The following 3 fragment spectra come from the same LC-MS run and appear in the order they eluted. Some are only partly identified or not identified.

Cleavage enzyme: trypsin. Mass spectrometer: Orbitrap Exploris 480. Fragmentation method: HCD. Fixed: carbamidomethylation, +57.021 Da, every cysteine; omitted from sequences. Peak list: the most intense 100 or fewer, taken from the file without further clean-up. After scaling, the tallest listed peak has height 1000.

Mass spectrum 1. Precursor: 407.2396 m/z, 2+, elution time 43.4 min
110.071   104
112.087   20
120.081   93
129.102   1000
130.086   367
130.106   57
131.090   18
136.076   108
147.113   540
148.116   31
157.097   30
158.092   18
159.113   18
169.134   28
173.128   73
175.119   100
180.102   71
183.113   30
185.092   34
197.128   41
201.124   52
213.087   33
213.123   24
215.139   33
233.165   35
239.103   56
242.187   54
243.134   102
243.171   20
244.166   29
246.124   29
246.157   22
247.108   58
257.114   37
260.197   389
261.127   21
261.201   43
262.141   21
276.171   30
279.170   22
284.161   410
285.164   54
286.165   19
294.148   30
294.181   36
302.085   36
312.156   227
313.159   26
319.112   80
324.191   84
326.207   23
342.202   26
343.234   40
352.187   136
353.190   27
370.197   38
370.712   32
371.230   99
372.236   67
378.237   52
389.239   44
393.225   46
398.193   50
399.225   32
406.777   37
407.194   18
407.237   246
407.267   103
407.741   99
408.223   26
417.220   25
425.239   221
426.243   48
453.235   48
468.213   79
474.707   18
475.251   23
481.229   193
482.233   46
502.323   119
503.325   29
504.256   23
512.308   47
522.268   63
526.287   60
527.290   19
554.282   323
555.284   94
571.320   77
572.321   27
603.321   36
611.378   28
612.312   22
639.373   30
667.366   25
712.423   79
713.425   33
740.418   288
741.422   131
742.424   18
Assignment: none found

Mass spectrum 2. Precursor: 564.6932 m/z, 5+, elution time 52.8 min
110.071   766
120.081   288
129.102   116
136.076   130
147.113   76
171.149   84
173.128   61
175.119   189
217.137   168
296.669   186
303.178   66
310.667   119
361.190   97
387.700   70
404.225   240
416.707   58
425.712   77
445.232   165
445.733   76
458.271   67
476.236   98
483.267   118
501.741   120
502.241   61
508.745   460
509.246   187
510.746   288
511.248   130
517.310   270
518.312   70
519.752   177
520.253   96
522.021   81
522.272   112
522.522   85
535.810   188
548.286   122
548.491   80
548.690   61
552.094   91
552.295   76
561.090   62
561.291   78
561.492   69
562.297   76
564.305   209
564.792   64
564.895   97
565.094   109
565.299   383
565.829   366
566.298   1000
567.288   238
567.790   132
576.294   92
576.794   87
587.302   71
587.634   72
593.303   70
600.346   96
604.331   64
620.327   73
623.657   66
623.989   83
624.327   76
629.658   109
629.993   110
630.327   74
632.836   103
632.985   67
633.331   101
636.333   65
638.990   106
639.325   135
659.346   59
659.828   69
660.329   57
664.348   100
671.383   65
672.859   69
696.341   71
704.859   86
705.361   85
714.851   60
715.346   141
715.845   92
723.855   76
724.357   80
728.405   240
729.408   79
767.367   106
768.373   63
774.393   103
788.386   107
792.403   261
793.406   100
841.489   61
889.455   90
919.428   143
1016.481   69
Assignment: GRPATHTETSILFHTQHLGAM(ox)LTQR
How sure: almost certain
Alternative assignments: none found
Molecular formula: C121H195N39O37S
Calculated mass: 2818.4297 Da
Mass error: -0.0 ppm
Intensity explained: 46%
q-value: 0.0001
Order not fixed by the main ion series: G1-T5, T15-Q16, G19-A20
Peak identities: 110.071 -> Imm-H, 120.081 -> Imm-F, 175.119 -> y1, 303.178 -> y2, 310.667 -> b6^2, 361.190 -> b7^2, 387.700 -> y7-H2O^2, 404.225 -> y3, 416.707 -> b8-H2O^2, 425.712 -> b8^2, 476.236 -> b9^2, 483.267 -> b5, 510.746 -> b10-H2O^2, 511.248 -> b10-H2O^2 M+1, 517.310 -> y4, 518.312 -> y4 M+1, 519.752 -> b10^2, 520.253 -> b10^2 M+1, 561.090 -> prec-H2O^5, 561.291 -> prec-NH3^5, 561.492 -> prec-NH3^5 M+1, 567.288 -> b11-H2O^2, 567.790 -> b11-H2O^2 M+1, 576.294 -> b11^2, 576.794 -> b11^2 M+1, 593.303 -> b16^3, 600.346 -> y5-CH4SO, 604.331 -> y11-CH4SO^2, 620.327 -> b6, 632.836 -> b12^2, 636.333 -> y11^2, 638.990 -> b17^3, 639.325 -> b17^3 M+1, 664.348 -> y5, 671.383 -> y6-CH4SO, 672.859 -> y12-CH4SO^2, 696.341 -> y12-NH3^2, 704.859 -> y12^2, 705.361 -> y12^2 M+1, 728.405 -> y7-CH4SO, 729.408 -> y7-CH4SO M+1, 774.393 -> y7-H2O, 792.403 -> y7, 793.406 -> y7 M+1, 841.489 -> y8-CH4SO, 889.455 -> b16^2
Probably mixed in: IPMEVNVGDR, 2+, precursor 565.29. Ions: 659.346 -> y6, 788.386 -> y7, 919.428 -> y8, 1016.481 -> y9

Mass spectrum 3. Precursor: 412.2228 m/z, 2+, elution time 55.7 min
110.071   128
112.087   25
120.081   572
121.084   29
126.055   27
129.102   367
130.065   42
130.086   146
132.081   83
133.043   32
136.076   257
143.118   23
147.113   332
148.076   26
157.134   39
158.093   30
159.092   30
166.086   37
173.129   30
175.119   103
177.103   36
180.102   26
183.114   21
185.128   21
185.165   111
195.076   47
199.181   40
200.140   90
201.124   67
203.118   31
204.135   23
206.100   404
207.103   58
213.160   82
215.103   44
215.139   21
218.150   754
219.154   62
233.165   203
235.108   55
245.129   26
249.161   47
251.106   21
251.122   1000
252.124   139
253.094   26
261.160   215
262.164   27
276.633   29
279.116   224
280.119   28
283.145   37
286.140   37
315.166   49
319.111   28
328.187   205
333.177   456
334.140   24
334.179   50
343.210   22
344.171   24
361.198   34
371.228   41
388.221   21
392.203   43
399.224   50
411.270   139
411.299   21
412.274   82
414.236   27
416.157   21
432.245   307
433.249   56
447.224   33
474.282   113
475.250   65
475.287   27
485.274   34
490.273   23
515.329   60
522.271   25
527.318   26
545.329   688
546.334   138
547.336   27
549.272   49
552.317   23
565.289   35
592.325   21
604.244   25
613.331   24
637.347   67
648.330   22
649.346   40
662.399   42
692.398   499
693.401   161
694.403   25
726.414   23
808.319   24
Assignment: MFIDVAK
How sure: about even
Alternative assignments: MFIVDAK [less likely]
These differ by one swap of neighbours.
Peak identities, assuming the first: 120.081 -> Imm-F, 121.084 -> Imm-F M+1, 129.102 -> y1-H2O, 130.086 -> y1-NH3, 147.113 -> y1, 200.140 -> y2-H2O, 201.124 -> y2-NH3, 215.103 -> internal DV, 218.150 -> y2, 219.154 -> y2 M+1, 233.165 -> internal FI-CO, 251.122 -> a2, 252.124 -> a2 M+1, 261.160 -> internal FI, 262.164 -> internal FI M+1, 279.116 -> b2, 280.119 -> b2 M+1, 286.140 -> internal DVA, 328.187 -> internal IDV, 392.203 -> b3, 399.224 -> internal IDVA, 414.236 -> y4-H2O, 432.245 -> y4, 433.249 -> y4 M+1, 527.318 -> y5-H2O, 545.329 -> y5, 546.334 -> y5 M+1, 547.336 -> y5 M+2, 692.398 -> y6, 693.401 -> y6 M+1, 694.403 -> y6 M+2